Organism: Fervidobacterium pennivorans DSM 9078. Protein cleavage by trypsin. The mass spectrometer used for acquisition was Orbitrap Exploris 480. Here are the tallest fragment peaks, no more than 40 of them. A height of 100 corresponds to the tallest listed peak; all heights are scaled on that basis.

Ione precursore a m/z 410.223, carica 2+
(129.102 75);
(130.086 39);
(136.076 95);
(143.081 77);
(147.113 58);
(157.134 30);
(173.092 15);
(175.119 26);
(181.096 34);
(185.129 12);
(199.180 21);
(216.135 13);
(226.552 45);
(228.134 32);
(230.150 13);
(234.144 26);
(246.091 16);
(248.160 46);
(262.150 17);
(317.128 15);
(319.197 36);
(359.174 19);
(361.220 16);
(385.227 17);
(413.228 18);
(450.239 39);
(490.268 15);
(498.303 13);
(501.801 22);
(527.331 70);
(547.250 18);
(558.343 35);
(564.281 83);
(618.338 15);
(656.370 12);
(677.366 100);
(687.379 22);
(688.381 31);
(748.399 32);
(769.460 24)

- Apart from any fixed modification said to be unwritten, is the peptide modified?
  No modifications to list.

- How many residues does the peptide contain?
  Length: 8 residues.

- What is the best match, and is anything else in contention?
  AALNMATK
Confidence in the match: 0.99

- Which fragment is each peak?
  147.113 -> y1+; 248.160 -> y2+; 319.197 -> y3+; 450.239 -> y4+; 564.281 -> y5+; 677.366 -> y6+; 748.399 -> y7+; 143.081 -> b2+; 129.102 -> y1-H2O+; 130.086 -> y1-NH3+; 230.150 -> y2-H2O+; 547.250 -> y5-NH3+; 157.134 -> internal AL-CO; 173.092 -> internal AT; 185.129 -> internal AL; 228.134 -> internal LN; 246.091 -> internal NM; 317.128 -> internal NMA; 359.174 -> internal LNM

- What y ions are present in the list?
  y1, y2, y3, y4, y5, y6 and y7.

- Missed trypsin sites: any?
  None.

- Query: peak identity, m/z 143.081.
  mz=143.081; ion=b2+; description=the first 2 residues (AA), charge 1+